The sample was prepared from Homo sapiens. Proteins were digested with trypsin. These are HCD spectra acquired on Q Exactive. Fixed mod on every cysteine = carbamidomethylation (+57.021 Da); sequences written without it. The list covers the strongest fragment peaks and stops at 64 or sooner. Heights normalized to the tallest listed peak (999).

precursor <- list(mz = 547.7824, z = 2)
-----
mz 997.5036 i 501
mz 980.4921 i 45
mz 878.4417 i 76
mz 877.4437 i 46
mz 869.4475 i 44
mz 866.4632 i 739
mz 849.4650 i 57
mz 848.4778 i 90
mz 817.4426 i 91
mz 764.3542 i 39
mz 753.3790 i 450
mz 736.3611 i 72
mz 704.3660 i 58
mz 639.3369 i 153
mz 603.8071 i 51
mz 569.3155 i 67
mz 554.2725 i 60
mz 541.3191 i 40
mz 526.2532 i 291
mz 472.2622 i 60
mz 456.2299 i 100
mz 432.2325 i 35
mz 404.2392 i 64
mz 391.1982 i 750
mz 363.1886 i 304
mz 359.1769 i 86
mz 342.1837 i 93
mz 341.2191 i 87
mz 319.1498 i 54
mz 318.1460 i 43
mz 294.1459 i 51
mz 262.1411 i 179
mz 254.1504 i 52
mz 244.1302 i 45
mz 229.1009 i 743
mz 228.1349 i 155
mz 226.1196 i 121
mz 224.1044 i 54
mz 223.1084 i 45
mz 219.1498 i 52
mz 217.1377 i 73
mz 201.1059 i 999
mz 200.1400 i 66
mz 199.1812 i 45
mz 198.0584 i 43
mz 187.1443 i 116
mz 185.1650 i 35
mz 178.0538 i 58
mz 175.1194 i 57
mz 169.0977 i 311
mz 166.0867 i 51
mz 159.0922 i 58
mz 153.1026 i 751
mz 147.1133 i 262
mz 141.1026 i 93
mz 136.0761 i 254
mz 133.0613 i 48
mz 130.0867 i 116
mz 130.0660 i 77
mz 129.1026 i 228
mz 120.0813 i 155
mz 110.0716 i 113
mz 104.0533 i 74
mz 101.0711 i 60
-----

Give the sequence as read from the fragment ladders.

Taking the precursor at m/z 547.7824 with its charge of 2+, we get a neutral mass of 1093.550 Da.

Reading the y ions from the C-terminus, with water plus a proton (19.018) as the start:
y1 147.1133: +128.0955 = K
y2 262.1411: +115.0278 = D
y3 363.1886: +101.0475 = T
y4 526.2532: +163.0646 = Y
y5 639.3369: +113.0837 = L/I
y6 753.3790: +114.0421 = N
y7 866.4632: +113.0842 = L/I
y8 997.5036: +131.0404 = M
Gap from the last y ion to MH+: 97.05 = P

b ladder (N-terminus first), start = proton (1.007):
b2 229.1009: +228.0936 = possibly D + L/I, or E + V, or M + P, or N + N (order not shown)
b3 342.1837: +113.0828 = L/I
b4 456.2299: +114.0462 = N
b5 569.3155: +113.0856 = L/I

It matches PMINLYTDK, which is 1093.548 Da by calculation. The mass differences alone cannot distinguish L from I.

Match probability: 0.99
Matched peaks: 104.0533 imm M, 129.1026 y1-H2O, 130.0867 y1-NH3, 136.0761 imm Y, 147.1133 y1, 200.1400 internal IN-CO, 201.1059 a2, 228.1349 internal IN, 229.1009 b2, 244.1302 y2-H2O, 262.1411 y2, 341.2191 internal INL, 342.1837 b3, 359.1769 internal MIN, 363.1886 y3, 391.1982 internal NLY, 456.2299 b4, 472.2622 internal MINL, 526.2532 y4, 541.3191 a5, 569.3155 b5, 639.3369 y5, 736.3611 y6-NH3, 753.3790 y6, 866.4632 y7, 997.5036 y8